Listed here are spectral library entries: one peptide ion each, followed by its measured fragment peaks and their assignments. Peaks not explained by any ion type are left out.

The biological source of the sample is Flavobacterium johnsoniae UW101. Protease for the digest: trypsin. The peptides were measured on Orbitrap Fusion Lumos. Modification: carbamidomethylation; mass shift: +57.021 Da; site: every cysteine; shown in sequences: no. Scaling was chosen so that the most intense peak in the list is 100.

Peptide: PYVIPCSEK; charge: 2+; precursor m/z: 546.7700
129.101 [17] y1-H2O
136.075 [17] Y immonium
147.112 [4] y1
233.127 [52] a2
258.089 [5] PC internal
261.122 [43] b2
345.121 [5] PCS internal
360.190 [24] b3
363.185 [12] y3
474.163 [8] PCSE internal
523.215 [4] y4
602.256 [6] y5-H2O
620.267 [100] y5
733.350 [23] y6
832.417 [23] y7
995.479 [15] y8
Confidence: 0.99